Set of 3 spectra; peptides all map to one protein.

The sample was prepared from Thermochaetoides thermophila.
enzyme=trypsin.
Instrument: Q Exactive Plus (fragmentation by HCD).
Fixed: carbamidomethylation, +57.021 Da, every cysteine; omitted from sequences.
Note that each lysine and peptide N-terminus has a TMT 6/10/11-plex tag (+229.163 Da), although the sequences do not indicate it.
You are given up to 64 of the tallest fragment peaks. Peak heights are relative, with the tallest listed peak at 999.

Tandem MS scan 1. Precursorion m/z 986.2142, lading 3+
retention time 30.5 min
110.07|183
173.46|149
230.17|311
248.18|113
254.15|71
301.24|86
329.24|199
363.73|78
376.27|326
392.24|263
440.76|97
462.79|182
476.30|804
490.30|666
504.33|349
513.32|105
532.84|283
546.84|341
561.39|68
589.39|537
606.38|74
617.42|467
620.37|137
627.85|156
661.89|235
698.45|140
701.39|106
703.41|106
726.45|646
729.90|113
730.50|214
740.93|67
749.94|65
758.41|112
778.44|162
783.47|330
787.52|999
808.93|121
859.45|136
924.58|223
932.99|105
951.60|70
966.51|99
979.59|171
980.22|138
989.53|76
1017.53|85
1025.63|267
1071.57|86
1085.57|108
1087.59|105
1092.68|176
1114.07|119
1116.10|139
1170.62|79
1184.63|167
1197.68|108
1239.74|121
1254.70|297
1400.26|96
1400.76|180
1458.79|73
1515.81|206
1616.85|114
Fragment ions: 787.52 is y5 | 476.30 is b2 | 490.30 is b7²⁺ | 726.45 is b4 | 589.39 is b3 | 617.42 is y3 | 504.33 is y2 | 546.84 is b8²⁺ | 783.47 is b5 | 376.27 is y1 | 230.17 is whole tag | 1254.70 is y10 | 1025.63 is y7 | 392.24 is b5²⁺ | 661.89 is b10-H2O²⁺ | 924.58 is y6 | 730.50 is y4 | 1515.81 is y13 | 329.24 is b1 | 110.07 is H immonium | 462.79 is y6²⁺ | 1092.68 is b8 | 979.59 is b7 | 1184.63 is y21²⁺ | 778.44 is b13²⁺ | 627.85 is y10²⁺ | 698.45 is a4 | 1116.10 is y20²⁺ | 980.22 is p-H2O³⁺ | 620.37 is b9²⁺ | 859.45 is y15²⁺ | 808.93 is y14²⁺ | 1239.74 is b9 | 1114.07 is b20²⁺ | 1616.85 is y14 | 729.90 is y12²⁺ | 758.41 is y13²⁺ | 1085.57 is b19²⁺ | 1197.68 is y9 | 701.39 is y11²⁺ | 513.32 is y7²⁺ | 932.99 is y16²⁺ | 1087.59 is y19²⁺ | 966.51 is b17²⁺ | 440.76 is b6²⁺ | 301.24 is a1 | 1170.62 is b21²⁺ | 363.73 is b4²⁺ | 989.53 is y17²⁺ | 1458.79 is y12 | 254.15 is int. GPV | 951.60 is a7 | 561.39 is a3 | 740.93 is b12-H2O²⁺ | 749.94 is b12²⁺
Suggested sequence: VFLHGPVIFTTGGFGGDTHGLLQK
ID confidence: 0.99

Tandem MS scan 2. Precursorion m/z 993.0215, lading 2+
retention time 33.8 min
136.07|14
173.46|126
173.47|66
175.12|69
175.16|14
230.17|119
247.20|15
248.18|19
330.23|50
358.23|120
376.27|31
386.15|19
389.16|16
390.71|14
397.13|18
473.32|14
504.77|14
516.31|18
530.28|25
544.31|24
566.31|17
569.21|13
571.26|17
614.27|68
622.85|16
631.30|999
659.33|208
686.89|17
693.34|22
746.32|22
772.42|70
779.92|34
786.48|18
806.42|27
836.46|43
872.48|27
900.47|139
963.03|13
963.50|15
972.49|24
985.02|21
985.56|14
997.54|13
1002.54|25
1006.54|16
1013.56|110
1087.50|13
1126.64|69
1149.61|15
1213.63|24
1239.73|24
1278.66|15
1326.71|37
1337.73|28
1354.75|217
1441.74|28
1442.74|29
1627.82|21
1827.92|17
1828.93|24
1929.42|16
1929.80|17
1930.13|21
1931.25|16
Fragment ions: 631.30 is y6 | 1354.75 is b9 | 659.33 is b3 | 900.47 is b5 | 358.23 is b1 | 230.17 is whole tag | 1013.56 is b6 | 772.42 is b4 | 175.12 is y1 | 1126.64 is b7 | 614.27 is y6-NH3 | 330.23 is a1 | 1326.71 is y12 | 1442.74 is y13 isotope | 1441.74 is y13 | 1337.73 is b9-NH3 | 872.48 is a5 | 544.31 is b2 | 972.49 is y9 | 1239.73 is b8 | 1213.63 is y11 | 746.32 is y7 | 1627.82 is y14 | 386.15 is int. PGAC | 516.31 is a2 | 389.16 is y3-NH3 | 985.56 is a6
Suggested sequence: QWDIQILLDPGACAR
ID confidence: 0.99

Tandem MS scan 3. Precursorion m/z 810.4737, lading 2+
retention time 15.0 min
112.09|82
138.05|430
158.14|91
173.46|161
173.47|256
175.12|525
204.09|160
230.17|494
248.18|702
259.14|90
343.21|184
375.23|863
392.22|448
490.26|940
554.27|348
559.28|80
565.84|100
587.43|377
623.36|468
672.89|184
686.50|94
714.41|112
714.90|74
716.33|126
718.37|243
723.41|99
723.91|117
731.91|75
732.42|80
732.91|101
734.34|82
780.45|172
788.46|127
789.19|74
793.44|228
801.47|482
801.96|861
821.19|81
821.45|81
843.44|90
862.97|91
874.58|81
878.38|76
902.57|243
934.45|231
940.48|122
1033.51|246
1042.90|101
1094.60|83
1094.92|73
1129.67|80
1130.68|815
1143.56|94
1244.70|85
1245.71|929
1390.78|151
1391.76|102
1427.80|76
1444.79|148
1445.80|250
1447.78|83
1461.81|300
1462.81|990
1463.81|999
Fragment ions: 490.26 is y4 | 1245.71 is b7 | 375.23 is y3 | 801.96 is p-NH3²⁺ | 1130.68 is b6 | 175.12 is y1 | 230.17 is whole tag | 801.47 is p-H2O²⁺ | 623.36 is b7²⁺ | 587.43 is b1 | 1033.51 is y9 | 718.37 is y6 | 902.57 is b4 | 934.45 is y8 | 672.89 is b8²⁺ | 723.91 is b9²⁺ isotope | 714.41 is b9-H2O²⁺ | 565.84 is b6²⁺ | 723.41 is b9²⁺ | 686.50 is b2 | 259.14 is y2-NH3 | 112.09 is R-NH3 immonium | 874.58 is a4 | 1427.80 is b9-H2O | 714.90 is b9-NH3²⁺
Suggested sequence: KVSELDDVTR
ID confidence: 0.99

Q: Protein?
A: Fumarate reductase (CTHT_0047930, G0SAV6, Chaetomium thermophilum).

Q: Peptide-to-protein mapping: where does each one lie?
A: VFLHGPVIFTTGGFGGDTHGLLQK (251-274), QWDIQILLDPGACAR (377-391), KVSELDDVTR (409-418).

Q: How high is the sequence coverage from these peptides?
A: They cover 49 of 541 residues (9%).